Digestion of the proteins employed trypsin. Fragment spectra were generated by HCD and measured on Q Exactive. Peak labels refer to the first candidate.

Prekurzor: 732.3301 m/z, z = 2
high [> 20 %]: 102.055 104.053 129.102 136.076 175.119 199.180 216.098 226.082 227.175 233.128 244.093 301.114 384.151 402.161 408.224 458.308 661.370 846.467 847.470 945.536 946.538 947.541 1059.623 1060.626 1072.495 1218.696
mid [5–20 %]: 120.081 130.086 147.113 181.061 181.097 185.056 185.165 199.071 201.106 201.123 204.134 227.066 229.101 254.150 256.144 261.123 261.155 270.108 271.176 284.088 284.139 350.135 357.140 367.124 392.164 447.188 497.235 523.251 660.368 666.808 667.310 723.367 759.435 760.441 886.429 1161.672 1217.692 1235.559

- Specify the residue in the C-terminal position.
  Lysine, written K.

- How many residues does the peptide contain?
  A total of 13 residues.

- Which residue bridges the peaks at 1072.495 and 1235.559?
  The gap amounts to 163.064; the matching residue is tyrosine (Y) at residue mass 163.063.

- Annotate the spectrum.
  102.055 imm(E) | 104.053 imm(M) | 120.081 imm(F) | 129.102 y1-H2O | 130.086 y1-NH3 | 136.076 imm(Y) | 147.113 y1 | 201.106 a2 | 204.134 y2 | 229.101 b2 | 261.155 y3 | 350.135 int YGE | 392.164 b3 | 408.224 y4 | 447.188 int PYGE | 523.251 y5 | 666.808 y12^2+ | 667.310 y12^2+ 13C | 723.367 y7 | 886.429 y8 | 1072.495 y10 | 1235.559 y11

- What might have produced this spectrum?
  MPYGEYTVDFGGK (prob. 99%)